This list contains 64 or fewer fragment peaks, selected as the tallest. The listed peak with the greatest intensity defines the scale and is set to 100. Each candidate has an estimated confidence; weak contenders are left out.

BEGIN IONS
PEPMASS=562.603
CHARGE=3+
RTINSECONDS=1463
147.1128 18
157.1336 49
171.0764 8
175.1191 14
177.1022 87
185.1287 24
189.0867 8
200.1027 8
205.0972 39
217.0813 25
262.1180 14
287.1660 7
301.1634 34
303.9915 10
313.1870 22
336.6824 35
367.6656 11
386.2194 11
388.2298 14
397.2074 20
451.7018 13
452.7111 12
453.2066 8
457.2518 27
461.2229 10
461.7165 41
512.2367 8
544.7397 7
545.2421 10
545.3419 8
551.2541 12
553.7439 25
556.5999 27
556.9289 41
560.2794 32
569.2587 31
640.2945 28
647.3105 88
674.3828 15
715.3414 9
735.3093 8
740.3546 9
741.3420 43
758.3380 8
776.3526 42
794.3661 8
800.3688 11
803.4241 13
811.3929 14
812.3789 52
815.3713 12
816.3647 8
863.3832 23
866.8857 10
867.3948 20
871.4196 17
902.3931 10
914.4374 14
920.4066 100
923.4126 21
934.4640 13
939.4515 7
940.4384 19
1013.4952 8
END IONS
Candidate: QQHQTEMEELREK 0.90
PTMs: none | Theoretical neutral mass: 1684.7839 Da | Share of listed intensity explained: 12% | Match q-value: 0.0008 | From protein: Golgin A4 (GOLGA4, A0A3Q1N365) | Residues: 684-696 | Protein's organism: Bos taurus | Measured neutral mass: 1684.787 Da
Fragment ions: 147.1128 -> y1; 545.3419 -> y4; 674.3828 -> y5; 803.4241 -> y6; 934.4640 -> y7; 715.3414 -> y11++; 735.3093 -> b6-NH3; 367.6656 -> b6-H2O++; 556.5999 -> precursor-H2O+++; 556.9289 -> precursor-NH3+++
Another precursor seems to contribute: GFGSESGDNVR (2+, m/z 562.75): 175.1191 -> y1; 205.0972 -> b2; 262.1180 -> b3; 388.2298 -> y3; 560.2794 -> y5; 647.3105 -> y6; 776.3526 -> y7; 863.3832 -> y8; 920.4066 -> y9

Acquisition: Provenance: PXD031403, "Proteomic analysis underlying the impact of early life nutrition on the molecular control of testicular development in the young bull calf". The material is from Bos taurus. Experimental condition: material: testes parenchyma. The digest was prepared with trypsin. Instrument: Q Exactive; fragmentation: HCD.